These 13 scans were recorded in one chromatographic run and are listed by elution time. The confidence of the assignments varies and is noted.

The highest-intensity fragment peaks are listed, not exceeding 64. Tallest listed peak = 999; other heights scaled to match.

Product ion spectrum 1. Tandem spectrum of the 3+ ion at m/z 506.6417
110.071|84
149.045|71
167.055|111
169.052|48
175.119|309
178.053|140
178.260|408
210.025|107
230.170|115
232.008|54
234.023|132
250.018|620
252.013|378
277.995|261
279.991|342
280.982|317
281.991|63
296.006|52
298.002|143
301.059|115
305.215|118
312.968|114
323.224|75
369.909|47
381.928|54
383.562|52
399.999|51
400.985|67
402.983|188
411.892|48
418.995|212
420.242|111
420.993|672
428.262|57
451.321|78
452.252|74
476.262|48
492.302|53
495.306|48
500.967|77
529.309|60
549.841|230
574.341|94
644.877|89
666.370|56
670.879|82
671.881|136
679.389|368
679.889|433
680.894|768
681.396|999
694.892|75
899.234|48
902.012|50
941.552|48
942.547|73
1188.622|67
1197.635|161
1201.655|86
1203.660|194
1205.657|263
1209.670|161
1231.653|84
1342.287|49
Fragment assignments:
m/z 110.071: H immonium
m/z 175.119: y(1)+
m/z 305.215: whole tag
m/z 420.242: b(1)+
m/z 428.262: y(4)+
m/z 495.306: b(3)++
m/z 500.967: precursor-NH3+++
m/z 529.309: y(5)+
m/z 549.841: y(7)++
m/z 574.341: b(5)++
m/z 666.370: y(6)+
Peptide call: (+304.21)-DK(+304.21)HTGPVR 90%
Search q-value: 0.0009 | Order not fixed by the main ion series: P6-V7

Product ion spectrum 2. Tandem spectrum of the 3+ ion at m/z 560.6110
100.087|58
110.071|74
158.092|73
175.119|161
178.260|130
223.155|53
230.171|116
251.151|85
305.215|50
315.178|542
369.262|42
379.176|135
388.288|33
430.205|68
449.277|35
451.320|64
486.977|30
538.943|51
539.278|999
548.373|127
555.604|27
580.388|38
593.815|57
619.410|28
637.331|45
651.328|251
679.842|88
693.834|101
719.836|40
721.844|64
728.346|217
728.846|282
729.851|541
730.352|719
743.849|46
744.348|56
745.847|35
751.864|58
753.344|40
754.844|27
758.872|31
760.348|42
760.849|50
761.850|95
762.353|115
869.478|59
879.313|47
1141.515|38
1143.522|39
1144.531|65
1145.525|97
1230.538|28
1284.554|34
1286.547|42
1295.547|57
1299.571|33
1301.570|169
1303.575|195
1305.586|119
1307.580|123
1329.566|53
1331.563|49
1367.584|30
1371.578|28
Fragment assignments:
m/z 158.092: y(1)-NH3+
m/z 175.119: y(1)+
m/z 305.215: whole tag
m/z 315.178: y(3)-CH4SO+
m/z 369.262: b(1)++
m/z 379.176: y(3)+
m/z 430.205: y(4)-CH4SO+
m/z 449.277: b(2)++
m/z 539.278: precursor-CH4SO+++
m/z 593.815: b(4)++
m/z 651.328: b(5)++
m/z 679.842: b(6)++
m/z 744.348: b(7)-H2O++
m/z 879.313: y(7)-CH4SO+
Peptide call: (+304.21)-K(+304.21)C(+57.02)C(+57.02)EDGM(+15.99)R 90%
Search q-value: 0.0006 | Order not fixed by the main ion series: C3-E4

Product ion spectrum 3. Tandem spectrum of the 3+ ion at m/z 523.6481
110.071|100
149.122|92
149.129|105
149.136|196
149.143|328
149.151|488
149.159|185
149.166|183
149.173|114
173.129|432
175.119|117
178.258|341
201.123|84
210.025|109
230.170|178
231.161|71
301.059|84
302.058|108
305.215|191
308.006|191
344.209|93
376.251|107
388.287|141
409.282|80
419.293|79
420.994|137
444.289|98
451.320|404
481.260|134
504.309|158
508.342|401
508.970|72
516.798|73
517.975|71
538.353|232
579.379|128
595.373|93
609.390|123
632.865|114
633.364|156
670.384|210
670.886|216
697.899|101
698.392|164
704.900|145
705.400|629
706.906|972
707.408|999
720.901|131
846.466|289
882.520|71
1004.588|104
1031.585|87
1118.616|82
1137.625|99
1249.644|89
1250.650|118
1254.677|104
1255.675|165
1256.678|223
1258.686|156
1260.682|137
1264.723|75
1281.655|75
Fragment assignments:
m/z 231.161: b(1)++
m/z 305.215: whole tag
m/z 344.209: b(3)++
m/z 451.320: y(1)+
m/z 517.975: precursor-NH3+++
m/z 538.353: y(2)+
m/z 609.390: y(3)+
m/z 670.384: b(3)-NH3+
m/z 882.520: y(6)+
m/z 1031.585: b(7)+
m/z 1118.616: b(8)+
Peptide call: (+304.21)-RPEATTASK(+304.21) 90%
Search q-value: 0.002 | Order not fixed by the main ion series: P2-E3, A4-T6

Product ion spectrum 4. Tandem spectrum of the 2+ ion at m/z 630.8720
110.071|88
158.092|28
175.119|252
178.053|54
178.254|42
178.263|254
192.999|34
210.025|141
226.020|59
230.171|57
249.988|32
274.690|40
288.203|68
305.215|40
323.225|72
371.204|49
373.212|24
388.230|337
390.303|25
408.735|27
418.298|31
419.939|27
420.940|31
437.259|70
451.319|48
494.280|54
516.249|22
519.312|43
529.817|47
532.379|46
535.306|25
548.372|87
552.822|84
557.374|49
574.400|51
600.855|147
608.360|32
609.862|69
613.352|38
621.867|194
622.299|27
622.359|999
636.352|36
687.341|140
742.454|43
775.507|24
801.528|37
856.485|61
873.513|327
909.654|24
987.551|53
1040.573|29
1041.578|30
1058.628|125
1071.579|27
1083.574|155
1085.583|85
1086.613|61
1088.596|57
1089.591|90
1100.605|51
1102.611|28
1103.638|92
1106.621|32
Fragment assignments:
m/z 158.092: y(1)-NH3+
m/z 175.119: y(1)+
m/z 305.215: whole tag
m/z 371.204: y(3)-NH3+
m/z 388.230: y(3)+
m/z 390.303: a(1)+
m/z 418.298: b(1)+
m/z 437.259: b(5)++
m/z 494.280: b(6)++
m/z 535.306: b(7)-NH3++
m/z 557.374: b(2)-NH3+
m/z 574.400: b(2)+
m/z 621.867: precursor-H2O++
m/z 622.359: precursor-NH3++
m/z 687.341: y(6)+
m/z 856.485: b(5)-NH3+
m/z 873.513: b(5)+
m/z 987.551: b(6)+
m/z 1058.628: a(7)+
m/z 1086.613: b(7)+
Peptide call: (+304.21)-LRPSDNVR 85%
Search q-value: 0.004 | Order not fixed by the main ion series: P3-D5

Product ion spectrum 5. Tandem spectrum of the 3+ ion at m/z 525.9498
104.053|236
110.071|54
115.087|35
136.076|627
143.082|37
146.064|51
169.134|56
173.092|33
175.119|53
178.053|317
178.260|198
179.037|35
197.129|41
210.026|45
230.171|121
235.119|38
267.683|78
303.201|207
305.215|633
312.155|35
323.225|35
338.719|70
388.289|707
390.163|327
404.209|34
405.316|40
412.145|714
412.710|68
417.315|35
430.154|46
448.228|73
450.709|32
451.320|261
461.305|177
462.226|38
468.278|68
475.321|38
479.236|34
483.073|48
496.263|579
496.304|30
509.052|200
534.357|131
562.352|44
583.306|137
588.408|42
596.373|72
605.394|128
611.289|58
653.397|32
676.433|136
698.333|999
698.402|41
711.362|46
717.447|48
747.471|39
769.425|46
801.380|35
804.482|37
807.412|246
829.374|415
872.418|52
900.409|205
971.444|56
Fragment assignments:
m/z 104.053: M immonium
m/z 110.071: H immonium
m/z 136.076: Y immonium
m/z 146.064: a(1)+
m/z 175.119: y(1)+
m/z 305.215: whole tag
m/z 312.155: int(PVD)
m/z 404.209: y(7)++
m/z 479.236: y(4)-NH3+
m/z 496.263: y(4)+
m/z 611.289: y(5)+
m/z 769.425: b(3)+
m/z 807.412: y(7)+
Peptide call: (+42.01)-MYK(+304.21)PVDPHSR 90%
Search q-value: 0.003 | Order not fixed by the main ion series: M1-K3, P4-V5, P7-S9

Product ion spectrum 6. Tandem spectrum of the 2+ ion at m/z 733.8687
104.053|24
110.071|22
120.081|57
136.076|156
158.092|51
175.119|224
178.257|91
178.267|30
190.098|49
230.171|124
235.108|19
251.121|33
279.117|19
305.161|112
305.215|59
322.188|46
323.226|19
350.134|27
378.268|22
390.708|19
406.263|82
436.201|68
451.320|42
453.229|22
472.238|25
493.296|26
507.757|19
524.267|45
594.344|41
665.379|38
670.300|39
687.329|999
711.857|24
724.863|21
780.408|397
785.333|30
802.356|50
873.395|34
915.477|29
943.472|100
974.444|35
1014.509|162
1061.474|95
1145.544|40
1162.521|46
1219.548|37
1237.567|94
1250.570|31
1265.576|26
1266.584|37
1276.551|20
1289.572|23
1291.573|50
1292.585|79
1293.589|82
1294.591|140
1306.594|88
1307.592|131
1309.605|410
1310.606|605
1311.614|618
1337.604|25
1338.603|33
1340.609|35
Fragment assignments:
m/z 104.053: M immonium
m/z 120.081: F immonium
m/z 136.076: Y immonium
m/z 158.092: y(1)-NH3+
m/z 175.119: y(1)+
m/z 235.108: int(YA)
m/z 251.121: int(MF-CO)
m/z 279.117: int(MF)
m/z 305.161: y(2)-NH3+
m/z 305.215: whole tag
m/z 322.188: y(2)+
m/z 350.134: int(ADY)
m/z 378.268: a(1)+
m/z 406.263: b(1)+
m/z 436.201: y(3)-NH3+
m/z 453.229: y(3)+
m/z 493.296: b(2)+
m/z 524.267: y(4)+
m/z 594.344: b(3)+
m/z 665.379: b(4)+
m/z 670.300: y(5)-NH3+
m/z 687.329: y(5)+
m/z 724.863: precursor-H2O++
m/z 780.408: b(5)+
m/z 785.333: y(6)-NH3+
m/z 802.356: y(6)+
m/z 873.395: y(7)+
m/z 915.477: a(6)+
m/z 943.472: b(6)+
m/z 974.444: y(8)+
m/z 1014.509: b(7)+
m/z 1061.474: y(9)+
m/z 1145.544: b(8)+
Peptide call: (+304.21)-TSTADYAMFR 99%
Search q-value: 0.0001 | Order not fixed by the main ion series: none

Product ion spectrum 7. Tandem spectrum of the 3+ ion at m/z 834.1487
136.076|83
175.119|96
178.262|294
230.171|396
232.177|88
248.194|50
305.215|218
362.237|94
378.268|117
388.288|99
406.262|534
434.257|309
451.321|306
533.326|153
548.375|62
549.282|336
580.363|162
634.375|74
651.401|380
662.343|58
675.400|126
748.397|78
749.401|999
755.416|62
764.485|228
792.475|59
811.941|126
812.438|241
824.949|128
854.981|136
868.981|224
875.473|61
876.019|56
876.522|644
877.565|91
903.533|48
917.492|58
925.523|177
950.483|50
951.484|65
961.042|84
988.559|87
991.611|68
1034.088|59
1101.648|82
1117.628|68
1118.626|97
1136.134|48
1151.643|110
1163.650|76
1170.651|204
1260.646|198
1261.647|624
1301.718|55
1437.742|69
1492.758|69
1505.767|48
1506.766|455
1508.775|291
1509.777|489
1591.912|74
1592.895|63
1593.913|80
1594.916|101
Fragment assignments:
m/z 305.215: whole tag
m/z 406.262: a(1)+
m/z 434.257: b(1)+
m/z 451.321: y(1)+
m/z 533.326: b(2)+
m/z 580.363: y(2)+
m/z 634.375: b(3)+
m/z 651.401: y(3)+
m/z 675.400: b(7)++
m/z 749.401: b(4)+
m/z 755.416: b(8)++
m/z 764.485: y(4)+
m/z 792.475: y(8)++
m/z 812.438: b(9)++
m/z 868.981: b(10)++
m/z 875.473: int(PAK(+304.21)C(+57.02)N)
m/z 876.522: y(10)++
m/z 877.565: y(5)+
m/z 917.492: b(6)+
m/z 925.523: b(11)++
m/z 961.042: b(12)++
m/z 988.559: int(PAK(+304.21)C(+57.02)NL)
m/z 991.611: y(6)+
m/z 1034.088: y(13)++
m/z 1151.643: y(7)+
Peptide call: (+304.21)-EVTDPAK(+304.21)C(+57.02)NLLAEK(+304.21) 99%
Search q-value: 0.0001 | Order not fixed by the main ion series: P5-A6

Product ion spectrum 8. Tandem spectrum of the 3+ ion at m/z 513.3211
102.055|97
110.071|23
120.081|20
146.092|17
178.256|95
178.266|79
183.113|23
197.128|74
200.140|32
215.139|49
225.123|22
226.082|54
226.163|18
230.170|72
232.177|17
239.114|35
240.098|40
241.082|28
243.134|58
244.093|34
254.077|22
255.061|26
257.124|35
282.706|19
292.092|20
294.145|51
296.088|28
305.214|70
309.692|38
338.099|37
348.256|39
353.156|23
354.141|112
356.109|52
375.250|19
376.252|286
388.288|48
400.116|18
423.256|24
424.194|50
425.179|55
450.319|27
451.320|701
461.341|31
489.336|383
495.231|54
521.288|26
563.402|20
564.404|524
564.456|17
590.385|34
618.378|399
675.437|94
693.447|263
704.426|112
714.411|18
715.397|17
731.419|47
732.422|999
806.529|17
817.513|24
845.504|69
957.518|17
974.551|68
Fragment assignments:
m/z 102.055: E immonium
m/z 215.139: int(LE-CO)
m/z 225.123: int(LE-H2O)
m/z 226.082: int(EN-H2O)
m/z 226.163: y(1)++
m/z 243.134: int(LE)
m/z 244.093: int(EN)
m/z 282.706: y(2)++
m/z 305.214: whole tag
m/z 348.256: a(1)+
m/z 376.252: b(1)+
m/z 451.320: y(1)+
m/z 461.341: a(2)+
m/z 489.336: b(2)+
m/z 564.404: y(2)+
m/z 590.385: a(3)+
m/z 618.378: b(3)+
m/z 675.437: y(3)-H2O+
m/z 693.447: y(3)+
m/z 704.426: a(4)+
m/z 714.411: b(4)-H2O+
m/z 715.397: b(4)-NH3+
m/z 732.422: b(4)+
m/z 806.529: y(4)+
m/z 817.513: a(5)+
m/z 845.504: b(5)+
m/z 957.518: b(6)-NH3+
m/z 974.551: b(6)+
Peptide call: (+304.21)-ALENIELK(+304.21) 99%
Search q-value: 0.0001 | Order not fixed by the main ion series: none

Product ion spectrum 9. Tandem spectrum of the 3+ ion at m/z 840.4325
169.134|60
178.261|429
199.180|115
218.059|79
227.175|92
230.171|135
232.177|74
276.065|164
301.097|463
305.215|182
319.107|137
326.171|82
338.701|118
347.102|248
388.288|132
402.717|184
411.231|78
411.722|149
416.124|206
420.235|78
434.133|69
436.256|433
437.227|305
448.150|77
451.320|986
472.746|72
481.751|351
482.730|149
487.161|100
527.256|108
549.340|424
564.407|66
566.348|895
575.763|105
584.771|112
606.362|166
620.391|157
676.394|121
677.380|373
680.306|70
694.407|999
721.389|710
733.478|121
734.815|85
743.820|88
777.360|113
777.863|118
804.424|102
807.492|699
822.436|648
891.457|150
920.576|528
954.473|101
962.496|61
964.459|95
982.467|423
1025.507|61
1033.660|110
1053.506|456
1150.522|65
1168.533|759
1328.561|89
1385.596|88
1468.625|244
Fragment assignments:
m/z 199.180: int(IL-CO)
m/z 218.059: int(C(+57.02)G)
m/z 227.175: int(IL)
m/z 276.065: int(DC(+57.02))
m/z 301.097: int(C(+57.02)GT-H2O)
m/z 305.215: whole tag
m/z 319.107: int(C(+57.02)GT)
m/z 338.701: y(3)-H2O++
m/z 347.102: int(C(+57.02)AD)
m/z 434.133: int(GDTC(+57.02))
m/z 436.256: b(1)+
m/z 448.150: int(DTC(+57.02)A)
m/z 451.320: y(1)+
m/z 549.340: b(2)+
m/z 566.348: y(2)+
m/z 606.362: b(3)+
m/z 676.394: y(3)-H2O+
m/z 677.380: y(3)-NH3+
m/z 694.407: y(3)+
m/z 721.389: b(4)+
m/z 804.424: b(5)-H2O+
m/z 807.492: y(4)+
m/z 822.436: b(5)+
m/z 920.576: y(5)+
m/z 954.473: a(6)+
m/z 964.459: b(6)-H2O+
m/z 982.467: b(6)+
m/z 1025.507: a(7)+
m/z 1033.660: y(6)+
m/z 1053.506: b(7)+
m/z 1150.522: b(8)-H2O+
m/z 1168.533: b(8)+
m/z 1328.561: b(9)+
m/z 1385.596: b(10)+
m/z 1468.625: b(11)-H2O+
Peptide call: (+304.21)-MLGDTC(+57.02)ADC(+57.02)GTILLQDK(+304.21) 99%
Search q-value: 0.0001 | Order not fixed by the main ion series: none

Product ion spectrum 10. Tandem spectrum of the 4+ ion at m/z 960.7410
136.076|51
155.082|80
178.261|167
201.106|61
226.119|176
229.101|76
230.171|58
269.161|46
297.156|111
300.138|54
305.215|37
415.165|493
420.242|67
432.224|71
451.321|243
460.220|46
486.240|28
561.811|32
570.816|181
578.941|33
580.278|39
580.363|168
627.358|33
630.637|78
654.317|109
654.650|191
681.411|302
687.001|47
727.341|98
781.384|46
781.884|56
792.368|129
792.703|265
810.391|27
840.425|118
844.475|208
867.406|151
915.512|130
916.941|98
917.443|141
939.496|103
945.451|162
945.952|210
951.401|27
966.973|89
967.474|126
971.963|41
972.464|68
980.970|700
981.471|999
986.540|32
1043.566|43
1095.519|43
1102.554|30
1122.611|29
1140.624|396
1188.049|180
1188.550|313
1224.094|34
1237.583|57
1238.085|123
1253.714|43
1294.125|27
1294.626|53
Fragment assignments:
m/z 136.076: Y immonium
m/z 155.082: int(PG)
m/z 201.106: int(PM-CO)
m/z 226.119: int(GAP)
m/z 229.101: int(PM)
m/z 297.156: int(PGAA)
m/z 300.138: int(APM)
m/z 305.215: whole tag
m/z 415.165: int(PMAD)
m/z 420.242: b(1)+
m/z 451.321: y(1)+
m/z 460.220: int(PGAAY)
m/z 561.811: y(8)-H2O++
m/z 570.816: y(8)++
m/z 580.278: b(2)+
m/z 580.363: y(2)+
m/z 627.358: y(9)++
m/z 630.637: b(14)+++
m/z 654.317: b(15)+++
m/z 654.650: b(15)+++ isotope
m/z 681.411: y(3)+
m/z 727.341: b(3)+
m/z 781.384: b(10)++
m/z 781.884: b(10)++ isotope
m/z 792.368: b(19)+++
m/z 792.703: b(19)+++ isotope
m/z 840.425: b(4)+
m/z 844.475: y(4)+
m/z 867.406: b(12)++
m/z 915.512: y(5)+
m/z 916.941: b(13)++
m/z 917.443: b(13)++ isotope
m/z 939.496: b(5)+
m/z 945.451: b(14)++
m/z 945.952: b(14)++ isotope
m/z 971.963: b(15)-H2O++
m/z 972.464: b(15)-NH3++
m/z 980.970: b(15)++
m/z 981.471: b(15)++ isotope
m/z 986.540: y(6)+
m/z 1043.566: y(7)+
m/z 1102.554: b(6)+
m/z 1122.611: y(8)-H2O+
m/z 1140.624: y(8)+
m/z 1188.049: b(19)++
m/z 1188.550: b(19)++ isotope
m/z 1237.583: b(20)++
m/z 1238.085: b(20)++ isotope
m/z 1253.714: y(9)+
m/z 1294.125: b(21)++
m/z 1294.626: b(21)++ isotope
Peptide call: (+304.21)-DC(+57.02)FIVYQGHHGDVGAPMADVILPGAAYTEK(+304.21) 99%
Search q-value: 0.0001 | Order not fixed by the main ion series: Q7-H10, G11-D12, P16-D19

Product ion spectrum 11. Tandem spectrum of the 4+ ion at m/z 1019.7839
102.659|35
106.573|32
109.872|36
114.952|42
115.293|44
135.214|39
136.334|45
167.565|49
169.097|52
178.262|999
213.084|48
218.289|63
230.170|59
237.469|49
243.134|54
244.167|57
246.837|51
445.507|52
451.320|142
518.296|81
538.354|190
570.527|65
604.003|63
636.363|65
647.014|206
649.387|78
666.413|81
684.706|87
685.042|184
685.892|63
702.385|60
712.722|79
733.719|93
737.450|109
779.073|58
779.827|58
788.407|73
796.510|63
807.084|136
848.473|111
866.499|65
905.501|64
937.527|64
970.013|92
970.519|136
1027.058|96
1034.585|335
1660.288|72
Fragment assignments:
m/z 451.320: y(1)+
m/z 538.354: y(2)+
m/z 636.363: b(9)++
m/z 649.387: y(3)-NH3+
m/z 666.413: y(3)+
m/z 685.892: b(10)++
m/z 737.450: y(4)+
m/z 866.499: y(5)+
m/z 937.527: y(6)+
m/z 1034.585: y(7)+
Peptide call: (+304.21)-SAIRDNNPVVM(+15.99)LENELM(+15.99)YGVAFELPAEAQSK(+304.21) 90%
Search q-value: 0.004 | Order not fixed by the main ion series: S1-V9, M11-L24

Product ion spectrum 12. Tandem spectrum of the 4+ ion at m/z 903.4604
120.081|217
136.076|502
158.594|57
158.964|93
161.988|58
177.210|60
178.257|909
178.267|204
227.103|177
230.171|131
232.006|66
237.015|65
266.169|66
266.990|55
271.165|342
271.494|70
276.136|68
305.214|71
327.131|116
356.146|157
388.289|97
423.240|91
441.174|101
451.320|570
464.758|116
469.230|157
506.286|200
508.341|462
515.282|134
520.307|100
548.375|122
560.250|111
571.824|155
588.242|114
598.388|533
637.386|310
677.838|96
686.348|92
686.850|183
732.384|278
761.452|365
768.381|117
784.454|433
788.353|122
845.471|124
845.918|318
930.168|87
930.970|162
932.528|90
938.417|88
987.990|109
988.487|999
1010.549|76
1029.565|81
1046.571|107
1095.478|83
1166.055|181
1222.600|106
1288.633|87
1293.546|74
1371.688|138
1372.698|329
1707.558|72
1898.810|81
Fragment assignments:
m/z 120.081: F immonium
m/z 136.076: Y immonium
m/z 305.214: whole tag
m/z 356.146: int(PEE)
m/z 451.320: y(1)+
m/z 469.230: int(PEEL)
m/z 520.307: b(2)+
m/z 598.388: y(2)+
m/z 761.452: y(3)+
m/z 845.918: b(9)++
m/z 930.970: b(11)++
m/z 988.487: b(12)++
m/z 1095.478: b(7)+
m/z 1166.055: b(15)++
m/z 1222.600: b(16)++
Peptide call: (+304.21)-SQGC(+57.02)NDEYK(+304.21)LGDPEELMFQYFK(+304.21) 90%
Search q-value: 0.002 | Order not fixed by the main ion series: S1-Q2, G3-E7, Y8-K9, L10-G11, P13-E15, M17-Q19

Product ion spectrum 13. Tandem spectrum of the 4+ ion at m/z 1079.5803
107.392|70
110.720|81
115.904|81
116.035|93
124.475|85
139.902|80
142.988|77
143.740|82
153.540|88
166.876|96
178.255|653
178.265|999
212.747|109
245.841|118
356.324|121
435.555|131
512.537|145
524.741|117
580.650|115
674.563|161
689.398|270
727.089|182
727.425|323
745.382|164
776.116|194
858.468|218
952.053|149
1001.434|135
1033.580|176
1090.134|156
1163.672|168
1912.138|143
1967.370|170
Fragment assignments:
m/z 689.398: b(9)+++
m/z 727.089: b(10)+++
m/z 727.425: b(10)+++ isotope
m/z 745.382: y(6)+
m/z 776.116: b(11)+++
m/z 858.468: y(7)+
m/z 952.053: b(8)++
m/z 1033.580: b(9)++
m/z 1090.134: b(10)++
m/z 1163.672: b(11)++
Peptide call: (+304.21)-QK(+304.21)DVDK(+304.21)EFYLFPTVFDENESLLLDDNIR 60%

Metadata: Sample: Mus musculus. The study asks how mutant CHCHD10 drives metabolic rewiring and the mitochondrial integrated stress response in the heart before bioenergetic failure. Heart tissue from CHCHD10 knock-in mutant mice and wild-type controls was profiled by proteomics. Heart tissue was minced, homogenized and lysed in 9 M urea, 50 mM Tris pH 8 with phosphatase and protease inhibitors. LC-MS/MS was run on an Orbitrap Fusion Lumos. Experimental condition: material: heart. The digestion used trypsin. MS instrument: Orbitrap Fusion Lumos | fragmentation: HCD.